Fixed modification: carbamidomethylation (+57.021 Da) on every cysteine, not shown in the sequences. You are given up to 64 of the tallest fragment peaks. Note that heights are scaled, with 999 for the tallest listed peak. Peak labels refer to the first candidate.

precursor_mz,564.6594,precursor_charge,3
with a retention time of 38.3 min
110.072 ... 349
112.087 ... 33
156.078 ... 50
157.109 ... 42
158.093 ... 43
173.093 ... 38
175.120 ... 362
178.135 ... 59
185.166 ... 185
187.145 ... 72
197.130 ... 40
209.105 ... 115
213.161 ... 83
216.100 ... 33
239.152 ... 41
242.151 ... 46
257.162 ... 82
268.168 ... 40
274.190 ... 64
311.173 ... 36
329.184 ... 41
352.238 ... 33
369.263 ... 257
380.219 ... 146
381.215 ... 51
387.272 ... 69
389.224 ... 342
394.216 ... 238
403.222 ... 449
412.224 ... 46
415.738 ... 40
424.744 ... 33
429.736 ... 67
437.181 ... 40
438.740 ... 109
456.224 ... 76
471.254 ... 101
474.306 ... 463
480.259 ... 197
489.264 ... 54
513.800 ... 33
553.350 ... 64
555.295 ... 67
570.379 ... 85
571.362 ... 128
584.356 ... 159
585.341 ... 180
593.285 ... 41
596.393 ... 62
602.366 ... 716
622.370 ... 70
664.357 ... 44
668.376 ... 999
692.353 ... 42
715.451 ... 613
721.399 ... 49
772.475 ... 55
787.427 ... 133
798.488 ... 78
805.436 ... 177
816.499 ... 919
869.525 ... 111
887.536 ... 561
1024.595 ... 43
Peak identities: y1+ = 175.120, y2+ = 274.190, y3+ = 387.272, y4+ = 474.306, y5+ = 602.366, y6+ = 715.451, y7+ = 816.499, y8+ = 887.536, y9+ = 1024.595, b2+ = 213.161, b3+ = 369.263, b5+ = 553.350, b6+ = 668.376, b7+ = 805.436, b7++ = 403.222, b8++ = 438.740, b9++ = 489.264, y1-H2O+ = 157.109, y1-NH3+ = 158.093, y2-NH3+ = 257.162, y5-H2O+ = 584.356, y5-NH3+ = 585.341, y7-H2O+ = 798.488, y8-H2O+ = 869.525, b3-NH3+ = 352.238, b7-H2O+ = 787.427, b7-H2O++ = 394.216, b8-H2O++ = 429.736, b9-H2O++ = 480.259, a2+ = 185.166, internal-AT = 173.093, internal-HA = 209.105, internal-QS = 216.100, internal-IQ = 242.151, internal-IQS-H2O = 311.173, internal-IQS = 329.184, internal-PSN(+0.98)H = 437.181, internal-RPSN(+0.98) = 456.224, imm(H) = 110.072, imm(R-NH3) = 112.087
Possible identities:
1. IVRPSN(+0.98)HATIQSIVR: 99%
Modifications: deamidation on N6 | Molecular formula: C73H126N24O22 | Monoisotopic mass: 1690.9479 Da | Error: +5.0 ppm | Cleavages seen: 12 of 14 | Protein's organism: Homo sapiens | Order not fixed by the main ion series: I1-V2, P4-S5

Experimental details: The sample comes from Homo sapiens. Digested with trypsin. For these spectra the fragmentation method was HCD.